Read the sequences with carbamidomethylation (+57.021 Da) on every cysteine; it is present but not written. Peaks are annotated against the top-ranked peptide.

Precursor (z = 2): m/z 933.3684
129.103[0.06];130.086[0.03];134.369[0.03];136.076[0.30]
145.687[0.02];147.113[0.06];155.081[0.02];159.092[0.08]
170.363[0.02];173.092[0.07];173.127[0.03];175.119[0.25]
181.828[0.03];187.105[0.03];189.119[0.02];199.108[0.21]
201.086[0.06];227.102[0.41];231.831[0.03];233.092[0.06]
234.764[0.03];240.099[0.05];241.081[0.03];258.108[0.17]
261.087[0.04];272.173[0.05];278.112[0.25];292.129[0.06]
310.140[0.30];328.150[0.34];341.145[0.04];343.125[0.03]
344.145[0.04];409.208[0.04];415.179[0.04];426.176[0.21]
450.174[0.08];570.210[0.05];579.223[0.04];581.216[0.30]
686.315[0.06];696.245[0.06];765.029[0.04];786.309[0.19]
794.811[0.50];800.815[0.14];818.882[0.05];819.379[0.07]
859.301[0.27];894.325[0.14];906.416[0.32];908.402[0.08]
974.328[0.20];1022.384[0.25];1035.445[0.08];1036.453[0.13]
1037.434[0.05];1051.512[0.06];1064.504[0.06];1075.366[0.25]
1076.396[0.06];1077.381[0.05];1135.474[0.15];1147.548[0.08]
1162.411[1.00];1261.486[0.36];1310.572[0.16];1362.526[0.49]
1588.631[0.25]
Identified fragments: y1 175.119; y3 450.174; y4 581.216; y5 696.245; y6 859.301; y7 974.328; y8 1075.366; y9 1162.411; y10 1261.486; y11 1362.526; y13 1588.631; y13^2 794.811; b2 278.112; y13-NH3^2 786.309; b2-NH3 261.087; b6-H2O 686.315; internal PE-CO 199.108; internal PE 227.102; internal PET-H2O 310.140; internal PET 328.150; internal NPE 341.145; immonium Y 136.076
Possible sequences:
#1 YNPETVSTDYDMCDR	almost certain
Modified residues: only the fixed ones
Mass error: -1.1 ppm
Taxon: Homo sapiens
Residues whose order the peaks leave open: Y1-N2, P3-E4, C13-D14

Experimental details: The sample was taken from Homo sapiens. The sample: strain: LoVo. Fragmented by HCD.